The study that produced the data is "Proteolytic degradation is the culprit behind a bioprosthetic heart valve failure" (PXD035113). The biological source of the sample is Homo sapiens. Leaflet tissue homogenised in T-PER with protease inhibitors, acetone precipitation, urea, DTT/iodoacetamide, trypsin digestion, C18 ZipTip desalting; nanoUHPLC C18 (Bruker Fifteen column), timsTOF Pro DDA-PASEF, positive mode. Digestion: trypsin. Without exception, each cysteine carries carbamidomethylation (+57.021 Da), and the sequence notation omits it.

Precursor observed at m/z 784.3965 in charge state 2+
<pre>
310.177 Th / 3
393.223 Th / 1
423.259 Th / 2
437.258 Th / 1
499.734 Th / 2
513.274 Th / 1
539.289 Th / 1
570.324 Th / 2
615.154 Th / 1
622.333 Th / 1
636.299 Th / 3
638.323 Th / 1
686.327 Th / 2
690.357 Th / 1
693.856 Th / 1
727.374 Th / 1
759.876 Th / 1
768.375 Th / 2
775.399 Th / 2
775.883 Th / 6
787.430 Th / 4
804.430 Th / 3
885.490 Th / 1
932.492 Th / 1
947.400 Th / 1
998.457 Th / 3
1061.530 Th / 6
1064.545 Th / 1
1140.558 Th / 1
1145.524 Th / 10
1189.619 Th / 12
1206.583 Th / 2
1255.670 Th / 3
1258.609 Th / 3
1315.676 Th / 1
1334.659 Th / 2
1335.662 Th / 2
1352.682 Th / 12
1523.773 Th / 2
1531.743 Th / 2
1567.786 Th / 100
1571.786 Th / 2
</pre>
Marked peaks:
  310.177 y2+
  423.259 y3+
  499.734 b8++
  570.324 y4+
  636.299 b5+
  727.374 y11++
  775.399 parent-H2O++
  775.883 parent-NH3++
  804.430 y6+
  932.492 y7+
  998.457 b8+
  1061.530 y8+
  1145.524 b9+
  1189.619 y9+
  1258.609 b10+
  1334.659 y10-H2O+
  1335.662 y10-NH3+
  1352.682 y10+
  1567.786 parent+
ID: NTYKEQYAFLYK, probability 0.99
Calculated mass: 1566.7718 Da | Precursor mass error: +4.2 ppm | Bonds covered: 9 of 11 | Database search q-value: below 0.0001 | From protein: Deoxyribonuclease gamma (DNASE1L3, Q13609) | Location: 96-107 | Precursor neutral mass: 1566.778 Da | Residues whose order the peaks leave open: Y7-A8, Y11-K12